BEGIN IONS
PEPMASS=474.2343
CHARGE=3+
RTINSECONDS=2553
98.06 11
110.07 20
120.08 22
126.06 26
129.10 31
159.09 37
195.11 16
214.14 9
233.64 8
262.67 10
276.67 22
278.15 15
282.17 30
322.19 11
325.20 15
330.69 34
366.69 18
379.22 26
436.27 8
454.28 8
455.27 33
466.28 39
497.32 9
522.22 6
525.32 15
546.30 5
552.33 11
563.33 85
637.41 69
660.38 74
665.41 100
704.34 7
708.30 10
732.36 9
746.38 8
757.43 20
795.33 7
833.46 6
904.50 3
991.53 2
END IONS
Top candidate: RPLSATSWEDMK (confidence 0.90)
Chemical formula: C61H97N17O20S; Mass error: -0.4 ppm; Matched intensity: 16%; Bonds covered: 6 of 11; Taxon: Mus musculus; Order not shown by the fragments: R1-S4, E9-D10, M11-K12
Fragment assignments: imm W 159.09 | y(1)-H2O 129.10 | y(2) 278.15 | b(5) 525.32 | y(5) 708.30 | a(5) 497.32 | b(4) 454.28 | b(4)-H2O 436.27 | y(6) 795.33 | y(4) 522.22
Probably co-isolated: ARNLPLPPPPPPR (3+, m/z 474.62): b(4) 455.27 | y(4) 466.28 | b(5) 552.33 | y(5) 563.33 | y(6) 660.38 | b(6) 665.41 | y(7) 757.43

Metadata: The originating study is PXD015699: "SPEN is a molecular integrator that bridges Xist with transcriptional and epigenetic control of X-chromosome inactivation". Derived from Mus musculus. Sample details: material: nuclear extract; extract: GFP-trap immunoprecipitate. The proteins underwent trypsin digestion. Setup: Q Exactive HF-X, HCD.